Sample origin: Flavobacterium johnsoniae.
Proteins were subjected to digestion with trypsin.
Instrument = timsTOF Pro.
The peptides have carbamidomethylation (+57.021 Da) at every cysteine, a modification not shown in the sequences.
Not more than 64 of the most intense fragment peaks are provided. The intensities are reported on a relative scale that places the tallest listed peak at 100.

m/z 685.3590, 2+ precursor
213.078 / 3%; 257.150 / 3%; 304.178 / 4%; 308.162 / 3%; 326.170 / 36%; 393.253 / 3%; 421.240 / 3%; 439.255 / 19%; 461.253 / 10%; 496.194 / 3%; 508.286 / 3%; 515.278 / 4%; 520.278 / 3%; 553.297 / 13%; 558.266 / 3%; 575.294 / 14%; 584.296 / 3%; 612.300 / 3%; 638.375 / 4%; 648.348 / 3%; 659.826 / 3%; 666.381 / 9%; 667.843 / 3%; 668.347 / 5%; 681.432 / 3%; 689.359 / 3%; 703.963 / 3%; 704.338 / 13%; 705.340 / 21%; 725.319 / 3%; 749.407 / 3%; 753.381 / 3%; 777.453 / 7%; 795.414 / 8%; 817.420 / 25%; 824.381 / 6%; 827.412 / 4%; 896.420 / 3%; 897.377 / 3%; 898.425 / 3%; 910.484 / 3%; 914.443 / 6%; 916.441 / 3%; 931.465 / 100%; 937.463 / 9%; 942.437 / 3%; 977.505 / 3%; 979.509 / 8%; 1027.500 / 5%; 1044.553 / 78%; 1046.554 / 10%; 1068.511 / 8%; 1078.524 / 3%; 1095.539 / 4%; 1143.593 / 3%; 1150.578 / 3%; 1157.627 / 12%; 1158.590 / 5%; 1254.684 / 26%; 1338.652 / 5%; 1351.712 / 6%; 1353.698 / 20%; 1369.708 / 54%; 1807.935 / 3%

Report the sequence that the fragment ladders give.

Precursor m/z 685.3590, charge 2+, neutral mass 1368.703 Da.

y ions read from the C-terminal end; the starting point is water plus a proton (19.018):
y 461.253: +442.235 = an open gap
y 575.294: +114.041 = N
y 704.338: +129.044 = E
y 817.420: +113.082 = L/I
y 931.465: +114.045 = N
y 1044.553: +113.088 = L/I
y 1157.627: +113.074 = L/I
y 1254.684: +97.057 = P
Going from the last y ion to the whole peptide (MH+): 115.03 = D

The b ladder begins at 1.007 (a proton) and is read from the N-terminus:
b 326.170: +325.163 = an open gap
b 439.255: +113.085 = L/I
b 553.297: +114.042 = N
b 666.381: +113.084 = L/I
b 795.414: +129.033 = E
b 1095.539: +300.125 = a mass that would fit H + Y, or N + W
Gap between the last b ion and the whole peptide (MH+, less water): 256.16 = a mass that would fit K + Q

Joining the ladders at b 1095.539 and y 461.253: 186.07 = W

That gives DPLLNLENW<256.16>; these steps do not settle the rest. L stands for leucine or isoleucine, which have the same mass.

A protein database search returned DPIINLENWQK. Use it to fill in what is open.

256.16: QK, 256.154 by calculation
Total: 1368.704 Da calculated, 1368.703 Da from the precursor.

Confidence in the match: 0.99
Fragment ions:
mz,ion
308.162,b3-H2O
326.170,b3
421.240,b4-H2O
439.255,b4
461.253,y3
553.297,b5
558.266,y4-NH3
575.294,y4
666.381,b6
704.338,y5
795.414,b7
817.420,y6
914.443,y7-NH3
931.465,y7
1044.553,y8
1078.524,b9-NH3
1095.539,b9
1157.627,y9
1254.684,y10
1369.708,precursor